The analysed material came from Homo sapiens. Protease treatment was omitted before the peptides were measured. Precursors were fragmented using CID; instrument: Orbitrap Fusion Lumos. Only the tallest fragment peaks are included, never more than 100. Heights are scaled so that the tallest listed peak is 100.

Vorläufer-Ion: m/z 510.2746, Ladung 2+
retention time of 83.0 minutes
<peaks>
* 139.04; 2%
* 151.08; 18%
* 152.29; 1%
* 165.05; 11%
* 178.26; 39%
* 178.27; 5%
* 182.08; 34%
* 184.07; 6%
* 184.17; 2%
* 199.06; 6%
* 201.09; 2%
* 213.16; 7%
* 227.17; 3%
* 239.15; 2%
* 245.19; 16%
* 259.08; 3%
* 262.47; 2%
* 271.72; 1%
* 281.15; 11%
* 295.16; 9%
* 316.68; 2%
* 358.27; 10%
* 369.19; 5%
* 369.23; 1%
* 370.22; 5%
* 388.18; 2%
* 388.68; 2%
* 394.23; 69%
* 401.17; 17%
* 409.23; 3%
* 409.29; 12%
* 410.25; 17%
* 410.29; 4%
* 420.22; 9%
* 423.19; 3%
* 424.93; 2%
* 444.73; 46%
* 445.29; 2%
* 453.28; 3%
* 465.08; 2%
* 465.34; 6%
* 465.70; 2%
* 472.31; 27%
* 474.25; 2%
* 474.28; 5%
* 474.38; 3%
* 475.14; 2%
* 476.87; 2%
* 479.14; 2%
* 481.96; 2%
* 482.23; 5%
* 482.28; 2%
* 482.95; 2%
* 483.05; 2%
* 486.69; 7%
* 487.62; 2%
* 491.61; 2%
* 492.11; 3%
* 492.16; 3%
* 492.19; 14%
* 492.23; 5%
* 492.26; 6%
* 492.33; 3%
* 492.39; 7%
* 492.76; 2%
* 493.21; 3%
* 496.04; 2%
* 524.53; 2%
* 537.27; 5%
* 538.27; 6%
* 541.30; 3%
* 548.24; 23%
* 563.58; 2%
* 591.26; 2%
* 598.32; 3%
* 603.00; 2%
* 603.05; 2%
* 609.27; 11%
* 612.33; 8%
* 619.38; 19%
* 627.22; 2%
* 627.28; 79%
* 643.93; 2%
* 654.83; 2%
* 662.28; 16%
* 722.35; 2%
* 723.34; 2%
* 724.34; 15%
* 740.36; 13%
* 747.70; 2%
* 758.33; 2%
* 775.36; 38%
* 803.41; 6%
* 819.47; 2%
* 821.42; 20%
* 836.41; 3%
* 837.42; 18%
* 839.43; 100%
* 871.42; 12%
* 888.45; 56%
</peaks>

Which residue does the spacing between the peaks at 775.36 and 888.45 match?
gap=113.09; residue=leucine or isoleucine (L/I); residue mass=113.08

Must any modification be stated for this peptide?
Modifications to report: none.

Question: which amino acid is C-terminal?
Leucine or isoleucine (L/I).

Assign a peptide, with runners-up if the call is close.
AEAEFNILL (high, 98%)

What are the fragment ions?
888.45 = b8 | 775.36 = b7 | 472.31 = y4 | 548.24 = b5 | 619.38 = y5 | 401.17 = b4 | 662.28 = b6 | 245.19 = y2 | 871.42 = b8-NH3 | 358.27 = y3 | 227.17 = y2-H2O | 819.47 = y7 | 758.33 = b7-NH3 | 201.09 = b2
Likely co-fragmented peptide: STFSGFLVY/2 at m/z 510.76, with 182.08 = y1 | 281.15 = y2 | 394.23 = y3 | 423.19 = b4 | 541.30 = y4 | 598.32 = y5 | 627.28 = b6 | 740.36 = b7 | 839.43 = b8